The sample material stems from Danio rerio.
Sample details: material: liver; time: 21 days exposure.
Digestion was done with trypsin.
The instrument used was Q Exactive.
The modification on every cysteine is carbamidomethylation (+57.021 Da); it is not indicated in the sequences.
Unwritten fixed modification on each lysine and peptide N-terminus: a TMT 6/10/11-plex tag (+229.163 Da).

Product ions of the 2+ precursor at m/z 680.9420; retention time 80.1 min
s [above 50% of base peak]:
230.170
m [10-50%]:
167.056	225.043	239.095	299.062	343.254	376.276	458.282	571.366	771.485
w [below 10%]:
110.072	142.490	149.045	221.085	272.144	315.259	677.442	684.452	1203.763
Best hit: IDILSTIK (secure, 99%)
Formula: C57[13C]8H115N11[15N]2O17 | Calculated monoisotopic mass: 1359.8743 Da | Explained intensity: 62% | Precursor neutral mass: 1359.869 Da | Stretches of unproven order: T6-I7
Interpreted peaks:
376.276: y1
677.442: y4
343.254: b1
458.282: b2
571.366: b3
684.452: b4
771.485: b5
315.259: a1
230.170: whole tag